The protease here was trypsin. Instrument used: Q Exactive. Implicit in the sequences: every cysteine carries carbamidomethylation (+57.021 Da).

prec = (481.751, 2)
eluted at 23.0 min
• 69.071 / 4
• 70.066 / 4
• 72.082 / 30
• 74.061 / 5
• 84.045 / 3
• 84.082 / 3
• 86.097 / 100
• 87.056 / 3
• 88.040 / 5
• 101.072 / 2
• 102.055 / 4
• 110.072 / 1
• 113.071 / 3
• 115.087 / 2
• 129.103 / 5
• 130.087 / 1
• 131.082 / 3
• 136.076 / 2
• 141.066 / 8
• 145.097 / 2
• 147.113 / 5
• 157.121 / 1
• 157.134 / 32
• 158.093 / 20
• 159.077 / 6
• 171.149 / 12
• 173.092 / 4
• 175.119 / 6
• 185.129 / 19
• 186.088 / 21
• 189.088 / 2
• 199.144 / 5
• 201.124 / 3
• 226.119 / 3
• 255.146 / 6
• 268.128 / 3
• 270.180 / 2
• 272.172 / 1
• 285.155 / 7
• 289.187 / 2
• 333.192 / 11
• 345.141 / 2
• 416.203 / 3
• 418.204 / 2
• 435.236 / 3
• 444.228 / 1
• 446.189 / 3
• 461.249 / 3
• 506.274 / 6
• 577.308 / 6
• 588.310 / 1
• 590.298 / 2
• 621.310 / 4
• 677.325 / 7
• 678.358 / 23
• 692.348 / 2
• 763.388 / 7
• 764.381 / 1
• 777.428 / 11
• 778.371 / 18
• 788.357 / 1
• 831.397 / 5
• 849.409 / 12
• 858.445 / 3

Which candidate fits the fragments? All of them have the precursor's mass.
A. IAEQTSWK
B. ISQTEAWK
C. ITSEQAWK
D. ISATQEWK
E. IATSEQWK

Answer: E, IATSEQWK. Matched b and y ion counts: 5 for A, 4 for B, 3 for C, 5 for D and 8 for E.

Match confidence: firm
Ion assignments:
m/z 147.11: y1+
m/z 333.19: y2+
m/z 461.25: y3+
m/z 590.30: y4+
m/z 677.33: y5+
m/z 778.37: y6+
m/z 849.41: y7+
m/z 185.13: b2+
m/z 129.10: y1-H2O+
m/z 130.09: y1-NH3+
m/z 444.23: y3-NH3+
m/z 831.40: y7-H2O+
m/z 416.20: y7-H2O++
m/z 157.13: a2+
m/z 145.10: int(AT-CO)
m/z 173.09: int(AT)
m/z 189.09: int(TS)
m/z 345.14: int(SEQ)
m/z 446.19: int(TSEQ)
m/z 74.06: T immonium
m/z 84.05: E-H2O immonium
m/z 84.08: K-NH3 immonium
m/z 86.10: L/I immonium
m/z 101.07: Q immonium
m/z 102.06: E immonium